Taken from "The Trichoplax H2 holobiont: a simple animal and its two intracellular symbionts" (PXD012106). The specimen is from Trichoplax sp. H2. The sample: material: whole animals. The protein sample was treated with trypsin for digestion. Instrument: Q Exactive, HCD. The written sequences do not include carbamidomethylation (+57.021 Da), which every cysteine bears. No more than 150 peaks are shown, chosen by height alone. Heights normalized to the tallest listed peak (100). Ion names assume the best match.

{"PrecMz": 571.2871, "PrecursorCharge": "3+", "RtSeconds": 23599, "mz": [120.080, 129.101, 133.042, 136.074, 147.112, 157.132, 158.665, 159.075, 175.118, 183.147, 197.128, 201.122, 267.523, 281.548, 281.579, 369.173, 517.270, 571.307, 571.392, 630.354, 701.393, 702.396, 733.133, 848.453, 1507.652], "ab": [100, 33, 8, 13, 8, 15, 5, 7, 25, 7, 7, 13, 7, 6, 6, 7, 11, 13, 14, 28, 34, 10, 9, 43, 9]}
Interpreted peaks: 120.080 imm. F, 848.453 y7, 701.393 y6, 630.354 y5, 175.118 y1, 517.270 y4, 702.396 y6 M+1, 133.042 imm. C(cam), 159.075 b2
Plausible peptides: {"TGEGFLCVFALDNLR": "90%"}
PTMs: only the fixed ones | Precursor mass error: -0.3 ppm | Matched intensity: 61% | Cleavages seen: 6 of 14 | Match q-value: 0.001 | Source protein: small monomeric GTPase (TRIADDRAFT_29518, B3S5R4) | Residues: 74-88 | Stretches of unproven order: T1-G2, E3-V8, D12-L14